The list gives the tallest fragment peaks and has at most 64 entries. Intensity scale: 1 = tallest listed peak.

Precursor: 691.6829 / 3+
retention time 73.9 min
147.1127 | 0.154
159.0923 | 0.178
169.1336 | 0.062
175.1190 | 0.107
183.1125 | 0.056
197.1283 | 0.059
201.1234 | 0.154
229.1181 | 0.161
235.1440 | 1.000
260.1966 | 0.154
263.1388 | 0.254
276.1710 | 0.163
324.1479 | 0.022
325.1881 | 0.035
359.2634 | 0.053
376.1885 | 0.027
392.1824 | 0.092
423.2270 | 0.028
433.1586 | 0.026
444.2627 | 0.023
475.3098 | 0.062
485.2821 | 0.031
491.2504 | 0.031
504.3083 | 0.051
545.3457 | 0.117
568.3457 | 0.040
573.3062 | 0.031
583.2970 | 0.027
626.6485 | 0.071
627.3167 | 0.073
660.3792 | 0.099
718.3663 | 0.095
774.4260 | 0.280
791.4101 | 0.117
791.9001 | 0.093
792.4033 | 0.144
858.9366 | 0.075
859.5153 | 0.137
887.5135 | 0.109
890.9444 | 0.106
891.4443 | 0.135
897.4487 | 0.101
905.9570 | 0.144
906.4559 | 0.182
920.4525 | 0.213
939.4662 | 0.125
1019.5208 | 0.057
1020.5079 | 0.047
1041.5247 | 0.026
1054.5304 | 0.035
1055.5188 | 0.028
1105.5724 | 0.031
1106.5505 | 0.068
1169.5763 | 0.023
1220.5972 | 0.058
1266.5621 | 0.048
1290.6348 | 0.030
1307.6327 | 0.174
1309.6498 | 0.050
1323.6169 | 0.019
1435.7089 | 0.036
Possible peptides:
  YVEVFKSNSVEMDWVLK | confident, 99%
Modified residues: none | Elemental formula: C96H145N21O28S | Error: -1.0 ppm | Backbone bonds with an ion: 15 of 16
Interpreted peaks: 235.1440 (a2+), 263.1388 (b2+), 920.4525 (y7+), 906.4559 (y15++ isotope), 159.0923 (Imm-W), 1307.6327 (y11+), 276.1710 (internal FK), 229.1181 (internal VE), 260.1966 (y2+), 201.1234 (internal VE-CO), 147.1127 (y1+), 792.4033 (y13++ isotope), 905.9570 (y15++), 791.4101 (y6+), 545.3457 (y4+), 897.4487 (y15-NH3++), 660.3792 (y5+), 718.3663 (y12++), 791.9001 (y13++), 392.1824 (b3+), 1106.5505 (y9+), 1220.5972 (y10+), 1019.5208 (y8+), 359.2634 (y3+), 1435.7089 (y12+), 1054.5304 (b9+), 491.2504 (b4+), 376.1885 (internal EVF)

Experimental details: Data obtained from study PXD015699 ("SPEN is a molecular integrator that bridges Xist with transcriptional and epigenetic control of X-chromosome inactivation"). The analysed material came from Mus musculus. Recorded for this sample: material: nuclear extract; extract: GFP-trap immunoprecipitate. Proteolysis was carried out with trypsin. These are HCD spectra acquired on Q Exactive HF-X.